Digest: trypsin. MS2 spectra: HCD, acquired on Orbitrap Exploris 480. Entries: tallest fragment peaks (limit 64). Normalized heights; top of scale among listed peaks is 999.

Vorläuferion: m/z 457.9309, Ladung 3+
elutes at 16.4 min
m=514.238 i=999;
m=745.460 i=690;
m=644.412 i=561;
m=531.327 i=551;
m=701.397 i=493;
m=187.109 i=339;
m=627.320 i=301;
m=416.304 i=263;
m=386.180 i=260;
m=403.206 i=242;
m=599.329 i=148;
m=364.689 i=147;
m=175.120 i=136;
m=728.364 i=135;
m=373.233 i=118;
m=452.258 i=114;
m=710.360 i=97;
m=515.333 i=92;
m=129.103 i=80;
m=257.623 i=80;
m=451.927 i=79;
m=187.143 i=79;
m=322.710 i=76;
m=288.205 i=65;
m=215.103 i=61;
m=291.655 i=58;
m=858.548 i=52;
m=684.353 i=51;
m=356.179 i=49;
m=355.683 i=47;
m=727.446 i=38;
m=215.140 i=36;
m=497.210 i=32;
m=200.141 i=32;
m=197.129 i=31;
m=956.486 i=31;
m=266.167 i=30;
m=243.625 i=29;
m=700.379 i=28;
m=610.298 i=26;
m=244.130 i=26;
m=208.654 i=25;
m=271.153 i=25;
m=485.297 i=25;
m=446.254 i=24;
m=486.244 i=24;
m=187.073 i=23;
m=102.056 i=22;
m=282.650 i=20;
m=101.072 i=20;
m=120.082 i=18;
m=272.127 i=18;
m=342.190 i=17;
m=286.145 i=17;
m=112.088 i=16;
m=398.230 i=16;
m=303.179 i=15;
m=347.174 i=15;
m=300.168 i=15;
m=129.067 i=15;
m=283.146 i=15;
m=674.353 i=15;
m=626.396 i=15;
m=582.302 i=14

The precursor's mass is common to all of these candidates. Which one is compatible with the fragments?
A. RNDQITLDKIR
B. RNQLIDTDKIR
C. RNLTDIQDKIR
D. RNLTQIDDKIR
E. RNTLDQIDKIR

A = RNDQITLDKIR. Per candidate, the matched b and y ions number 20 for A, 9 for B, 9 for C, 9 for D and 13 for E.

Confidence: very high, 99%
Peak labels: 175.120 y1; 288.205 y2; 416.304 y3; 208.654 y3++; 531.327 y4; 266.167 y4++; 644.412 y5; 322.710 y5++; 745.460 y6; 373.233 y6++; 858.548 y7; 271.153 b2; 386.180 b3; 514.238 b4; 257.623 b4++; 627.320 b5; 728.364 b6; 364.689 b6++; 956.486 b8; 599.329 b10++; 200.141 y3-NH3++; 626.396 y5-H2O; 727.446 y6-H2O; 485.297 y8-NH3++; 497.210 b4-NH3; 610.298 b5-NH3; 710.360 b6-H2O; 355.683 b6-H2O++; 356.179 b6-NH3++; 486.244 a4; 700.379 a6; 451.927 precursor-H2O+++; 452.258 precursor-NH3+++; 187.143 int. IT-CO; 197.129 int. IT-H2O; 215.140 int. IT; 244.130 int. DK; 101.072 imm(Q); 112.088 imm(R-NH3)